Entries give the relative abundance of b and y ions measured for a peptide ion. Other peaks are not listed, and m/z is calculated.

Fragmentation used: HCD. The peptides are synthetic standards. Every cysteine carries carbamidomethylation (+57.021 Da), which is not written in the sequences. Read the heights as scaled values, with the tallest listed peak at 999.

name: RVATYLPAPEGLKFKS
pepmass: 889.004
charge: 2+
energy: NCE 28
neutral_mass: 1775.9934
ions:
  836.48: 999  # b15++
  772.44: 939  # b14++
  872.50: 599  # b8
  1268.70: 569  # b12
  704.41: 509  # b6
  1098.59: 260  # b10
  1396.79: 250  # b13
  1073.60: 210  # y10
  1155.62: 210  # b11
  381.21: 150  # y3
  234.14: 140  # y2
  509.31: 130  # y4
  679.41: 130  # y6
  905.51: 130  # y8
  578.31: 120  # b11++
  591.32: 70  # b5
  1543.86: 60  # b14

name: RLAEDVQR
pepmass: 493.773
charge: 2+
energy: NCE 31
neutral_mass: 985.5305
ions:
  585.30: 999  # b5
  402.25: 799  # y3
  175.12: 470  # y1
  684.37: 360  # b6
  812.43: 320  # b7
  830.44: 310  # y7
  717.35: 260  # y6
  517.27: 120  # y4
  470.27: 50  # b4
  303.18: 40  # y2

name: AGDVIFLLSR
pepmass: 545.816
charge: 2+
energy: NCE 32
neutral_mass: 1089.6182
ions:
  635.39: 999  # y5
  748.47: 749  # y6
  244.09: 559  # b3
  343.16: 260  # b4
  488.32: 230  # y4
  375.24: 150  # y3
  262.15: 110  # y2
  847.54: 90  # y7
  129.07: 60  # b2
  175.12: 60  # y1
  456.25: 50  # b5
  962.57: 40  # y8
  1019.59: 30  # y9
  603.31: 20  # b6

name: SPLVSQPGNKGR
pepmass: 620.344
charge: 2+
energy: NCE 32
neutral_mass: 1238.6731
ions:
  843.44: 999  # y8
  628.35: 829  # y6
  298.18: 636  # b3
  942.51: 318  # y9
  397.24: 261  # b4
  185.09: 204  # b2
  756.41: 170  # y7
  576.83: 148  # y11++
  1055.60: 136  # y10
  612.34: 102  # b6
  471.76: 91  # y9++
  484.28: 68  # b5
  528.30: 68  # y10++
  422.23: 45  # y8++
  232.14: 34  # y2
  531.30: 34  # y5
  175.12: 23  # y1
  314.68: 23  # y6++
  360.24: 23  # y3

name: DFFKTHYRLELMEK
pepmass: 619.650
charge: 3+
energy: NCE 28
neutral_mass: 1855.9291
ions:
  797.92: 999  # y12++
  660.34: 899  # y10++
  724.39: 659  # y11++
  147.11: 629  # y1
  263.10: 480  # b2
  855.92: 470  # b13++
  725.88: 350  # b11++
  791.40: 210  # b12++
  609.82: 200  # y9++
  669.34: 170  # b10++
  541.29: 110  # y8++
  520.28: 90  # y4
  410.17: 80  # b3
  407.20: 60  # y3
  538.27: 50  # b4
  548.27: 50  # b8++
  639.31: 40  # b5

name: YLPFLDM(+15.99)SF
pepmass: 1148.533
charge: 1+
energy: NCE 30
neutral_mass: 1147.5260
ions:
  872.39: 999  # y7
  400.15: 160  # y3
  521.28: 160  # b4
  277.15: 150  # b2
  628.26: 140  # y5
  515.18: 120  # y4
  374.21: 100  # b3
  634.36: 40  # b5
  253.12: 30  # y2
  775.33: 30  # y6

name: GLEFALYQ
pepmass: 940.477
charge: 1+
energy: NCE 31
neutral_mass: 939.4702
ions:
  310.14: 999  # y2
  518.26: 989  # b5
  300.16: 829  # b3
  147.08: 759  # y1
  171.11: 569  # b2
  447.22: 430  # b4
  631.34: 420  # b6